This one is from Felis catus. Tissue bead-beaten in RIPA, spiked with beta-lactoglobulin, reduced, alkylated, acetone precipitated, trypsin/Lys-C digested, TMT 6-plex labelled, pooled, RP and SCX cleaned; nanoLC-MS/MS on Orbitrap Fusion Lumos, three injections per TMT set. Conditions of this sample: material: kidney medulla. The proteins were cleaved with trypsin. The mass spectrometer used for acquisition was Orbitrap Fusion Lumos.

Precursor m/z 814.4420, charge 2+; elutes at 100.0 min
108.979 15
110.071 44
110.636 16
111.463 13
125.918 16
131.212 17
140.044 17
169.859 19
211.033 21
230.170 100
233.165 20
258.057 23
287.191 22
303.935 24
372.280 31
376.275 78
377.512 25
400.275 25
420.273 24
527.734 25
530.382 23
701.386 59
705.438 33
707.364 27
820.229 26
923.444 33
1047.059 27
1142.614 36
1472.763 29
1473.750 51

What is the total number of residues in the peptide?
Number of residues: 10.

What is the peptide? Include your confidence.
(+229.16)-GIFC(+57.02)TDESIK(+229.16)
Confidence: firm, 99%
Alternatives: nothing close

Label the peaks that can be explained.
230.170 intact tag | 287.191 b1 | 372.280 a2 | 376.275 y1 | 400.275 b2 | 705.438 y4 | 707.364 b4 | 923.444 b6

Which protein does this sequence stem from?
Phospholipid phosphatase 1 (PLPP1, A0ABI7Z921), residues 37 to 46.